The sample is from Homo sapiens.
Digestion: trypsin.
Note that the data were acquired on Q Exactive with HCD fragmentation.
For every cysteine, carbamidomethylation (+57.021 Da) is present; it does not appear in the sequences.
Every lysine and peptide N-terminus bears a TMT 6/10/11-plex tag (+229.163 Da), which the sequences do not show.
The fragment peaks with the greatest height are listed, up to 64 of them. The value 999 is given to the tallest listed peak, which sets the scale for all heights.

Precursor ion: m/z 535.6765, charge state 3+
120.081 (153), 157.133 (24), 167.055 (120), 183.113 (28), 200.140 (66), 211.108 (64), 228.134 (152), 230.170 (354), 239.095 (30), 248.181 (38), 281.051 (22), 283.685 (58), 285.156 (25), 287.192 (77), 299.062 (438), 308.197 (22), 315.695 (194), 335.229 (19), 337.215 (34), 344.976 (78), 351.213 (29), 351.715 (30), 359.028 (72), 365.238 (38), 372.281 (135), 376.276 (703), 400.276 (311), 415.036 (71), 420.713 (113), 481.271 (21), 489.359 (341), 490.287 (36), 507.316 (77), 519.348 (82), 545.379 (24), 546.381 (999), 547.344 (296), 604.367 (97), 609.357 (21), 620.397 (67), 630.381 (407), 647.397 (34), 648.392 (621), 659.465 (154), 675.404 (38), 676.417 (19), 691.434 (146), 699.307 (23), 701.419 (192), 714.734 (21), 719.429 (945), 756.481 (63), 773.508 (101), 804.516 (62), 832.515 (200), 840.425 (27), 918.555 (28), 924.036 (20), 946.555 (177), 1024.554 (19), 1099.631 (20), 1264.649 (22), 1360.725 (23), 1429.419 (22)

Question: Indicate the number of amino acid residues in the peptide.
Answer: 11 amino acid residues.

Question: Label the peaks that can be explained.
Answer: 376.276 is y1 +K | 489.359 is y2 +L | 546.381 is y3 +G | 659.465 is y4 +L | 773.508 is y5 +N | 287.192 is b1 +G | 400.276 is b2 +L | 547.344 is b3 +F | 648.392 is b4 +T | 719.429 is b5 +A | 832.515 is b6 +I | 946.555 is b7 +N | 756.481 is y5-17 | 630.381 is b4-18 | 701.419 is b5-18 | 1099.631 is b9-17 | 372.281 is a2 | 519.348 is a3 | 620.397 is a4 | 691.434 is a5 | 804.516 is a6 | 918.555 is a7 | 200.140 is internal IN-28 | 228.134 is internal IN | 285.156 is internal NLG | 120.081 is F immonium | 230.170 is cleaved tag

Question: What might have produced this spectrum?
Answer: GLFTAINLGLK 0.99

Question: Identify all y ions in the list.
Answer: y1, y2, y3, y4 and y5.

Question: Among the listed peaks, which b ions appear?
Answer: b1, b2, b3, b4, b5, b6 and b7.

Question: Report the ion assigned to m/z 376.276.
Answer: The ion y1 gives the peak at m/z 376.276; it corresponds to the last residue (K), charge 1+.

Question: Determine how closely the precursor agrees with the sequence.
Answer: Since the calculated m/z is 535.6762, the error works out to +0.6 ppm.